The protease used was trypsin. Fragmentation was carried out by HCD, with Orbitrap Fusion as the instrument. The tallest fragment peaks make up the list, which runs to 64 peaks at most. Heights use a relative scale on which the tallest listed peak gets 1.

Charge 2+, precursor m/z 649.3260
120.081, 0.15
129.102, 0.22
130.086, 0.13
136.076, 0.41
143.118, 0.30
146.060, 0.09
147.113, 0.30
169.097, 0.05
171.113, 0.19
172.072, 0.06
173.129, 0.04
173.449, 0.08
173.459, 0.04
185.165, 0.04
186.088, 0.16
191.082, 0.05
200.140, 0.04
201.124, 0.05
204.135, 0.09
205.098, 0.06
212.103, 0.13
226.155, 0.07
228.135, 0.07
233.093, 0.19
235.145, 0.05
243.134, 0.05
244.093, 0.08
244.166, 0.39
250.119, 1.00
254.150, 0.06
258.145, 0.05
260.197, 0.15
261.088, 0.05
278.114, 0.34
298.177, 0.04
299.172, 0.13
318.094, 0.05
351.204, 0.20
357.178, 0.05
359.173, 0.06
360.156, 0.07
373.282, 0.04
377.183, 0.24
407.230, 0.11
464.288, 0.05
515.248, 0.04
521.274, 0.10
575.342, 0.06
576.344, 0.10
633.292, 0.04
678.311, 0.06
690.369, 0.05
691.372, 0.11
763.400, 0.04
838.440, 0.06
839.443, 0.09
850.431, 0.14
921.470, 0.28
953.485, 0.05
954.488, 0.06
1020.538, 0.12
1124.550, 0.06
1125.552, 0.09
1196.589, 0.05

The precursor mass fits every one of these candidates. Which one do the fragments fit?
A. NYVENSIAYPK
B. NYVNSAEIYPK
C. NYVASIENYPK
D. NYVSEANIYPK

Choice C (NYVASIENYPK).

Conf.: 99%
Interpreted peaks: a2 250.12, imm(Y) 136.08, y2 244.17, b2 278.11, y1 147.11, internal VA-CO 143.12, y8 921.47, b3 377.18, y1-H2O 129.10, internal VA 171.11, y7 850.43, y1-NH3 130.09, y9 1020.54, y3 407.23, y4 521.27, internal EN 244.09, y2-H2O 226.16, b3-NH3 360.16, b3-H2O 359.17, b2-NH3 261.09, internal SI 201.12, internal VAS 258.15, internal IEN 357.18, internal IE 243.13, y6 763.40, y5-NH3 633.29, internal SI-CO 173.13